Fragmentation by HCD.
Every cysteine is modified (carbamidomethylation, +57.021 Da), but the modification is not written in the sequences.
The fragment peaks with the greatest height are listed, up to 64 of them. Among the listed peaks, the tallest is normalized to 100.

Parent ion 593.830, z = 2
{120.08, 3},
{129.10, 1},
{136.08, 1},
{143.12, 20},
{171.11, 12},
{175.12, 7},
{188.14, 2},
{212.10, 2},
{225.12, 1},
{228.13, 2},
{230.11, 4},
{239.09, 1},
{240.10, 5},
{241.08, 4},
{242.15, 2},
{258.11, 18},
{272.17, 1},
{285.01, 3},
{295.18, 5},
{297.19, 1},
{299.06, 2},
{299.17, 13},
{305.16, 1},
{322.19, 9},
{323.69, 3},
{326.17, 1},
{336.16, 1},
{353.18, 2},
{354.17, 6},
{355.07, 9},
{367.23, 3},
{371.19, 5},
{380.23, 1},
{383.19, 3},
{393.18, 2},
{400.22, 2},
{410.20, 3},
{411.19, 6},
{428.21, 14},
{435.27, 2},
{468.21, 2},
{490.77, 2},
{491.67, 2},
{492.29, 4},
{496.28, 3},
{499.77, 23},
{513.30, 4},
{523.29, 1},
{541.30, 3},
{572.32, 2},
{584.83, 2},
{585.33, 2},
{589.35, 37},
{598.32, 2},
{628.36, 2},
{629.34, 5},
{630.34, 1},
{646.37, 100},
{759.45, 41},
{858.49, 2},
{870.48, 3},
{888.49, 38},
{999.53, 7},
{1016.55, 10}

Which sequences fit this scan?
GLQELGPGLFR (confidence 99%)

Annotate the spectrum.
175.12 [y1], 322.19 [y2], 435.27 [y3], 492.29 [y4], 589.35 [y5], 295.18 [y5^2+], 646.37 [y6], 323.69 [y6^2+], 759.45 [y7], 380.23 [y7^2+], 888.49 [y8], 1016.55 [y9], 171.11 [b2], 299.17 [b3], 428.21 [b4], 541.30 [b5], 598.32 [b6], 305.16 [y2-17], 572.32 [y5-17], 629.34 [y6-17], 870.48 [y8-18], 999.53 [y9-17], 499.77 [y9-18^2+], 410.20 [b4-18], 411.19 [b4-17], 523.29 [b5-18], 143.12 [a2], 400.22 [a4], 513.30 [a5], 584.83 [parent-18^2+], 212.10 [internal GPG], 230.11 [internal QE-28], 240.10 [internal QE-18], 242.15 [internal LQ], 258.11 [internal QE], 353.18 [internal LQE-18], 371.19 [internal LQE], 120.08 [F immonium], 585.33 [parent-18^2+ isotope]

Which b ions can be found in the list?
b2, b3, b4, b5 and b6.

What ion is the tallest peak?
The annotation at m/z 646.37 is y6, which stands for the last 6 residues (GPGLFR), charge 1+.